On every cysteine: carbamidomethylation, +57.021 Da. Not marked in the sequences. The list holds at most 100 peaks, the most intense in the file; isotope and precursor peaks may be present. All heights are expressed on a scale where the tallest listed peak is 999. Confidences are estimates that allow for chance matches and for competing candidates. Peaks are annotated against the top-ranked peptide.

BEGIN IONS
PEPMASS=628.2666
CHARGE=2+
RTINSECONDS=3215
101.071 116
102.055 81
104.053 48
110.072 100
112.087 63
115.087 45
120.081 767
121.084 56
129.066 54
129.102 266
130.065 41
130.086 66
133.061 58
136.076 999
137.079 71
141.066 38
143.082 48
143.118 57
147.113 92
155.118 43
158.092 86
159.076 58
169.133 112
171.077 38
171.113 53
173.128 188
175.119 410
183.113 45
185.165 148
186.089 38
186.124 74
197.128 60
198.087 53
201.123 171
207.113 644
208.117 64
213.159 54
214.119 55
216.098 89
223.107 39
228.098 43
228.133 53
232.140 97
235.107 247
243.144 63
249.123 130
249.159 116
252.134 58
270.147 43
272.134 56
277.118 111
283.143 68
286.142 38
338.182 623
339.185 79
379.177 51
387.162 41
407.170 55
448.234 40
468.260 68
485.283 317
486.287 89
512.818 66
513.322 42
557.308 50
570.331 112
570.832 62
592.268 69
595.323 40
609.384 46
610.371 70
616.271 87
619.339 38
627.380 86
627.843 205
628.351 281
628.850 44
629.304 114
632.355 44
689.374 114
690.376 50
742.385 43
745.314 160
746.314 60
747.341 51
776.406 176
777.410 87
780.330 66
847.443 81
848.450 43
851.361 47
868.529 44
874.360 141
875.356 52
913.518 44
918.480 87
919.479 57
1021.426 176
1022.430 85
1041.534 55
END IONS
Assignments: 175.12 (y1 +R); 338.18 (y2 +Y); 616.27 (y4 +YD); 745.31 (y5 +E); 874.36 (y6 +E); 1021.43 (y7 +F); 235.11 (b2 +AY); 158.09 (y1-NH3); 207.11 (a2); 249.12 (internal FE-CO); 277.12 (internal FE); 102.06 (immonium E); 112.09 (immonium R-NH3); 120.08 (immonium F); 136.08 (immonium Y); 121.08 (immonium F isotope); 137.08 (immonium Y isotope); 208.12 (a2 isotope); 339.19 (y2 isotope); 746.31 (y5 isotope); 875.36 (y6 isotope); 1022.43 (y7 isotope)
Leading candidate: AYFEEYDYR (high, 99%)
Share of listed intensity explained: 46%
Bond coverage: 6 of 8
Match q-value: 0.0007
Observed mass: 1254.519 Da
Residues whose order the peaks leave open: A1-Y2, Y6-D7

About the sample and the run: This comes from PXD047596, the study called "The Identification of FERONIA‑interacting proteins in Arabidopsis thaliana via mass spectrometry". The sample material stems from Arabidopsis thaliana. The peptides result from digestion with trypsin. These are HCD spectra acquired on Q Exactive HF-X.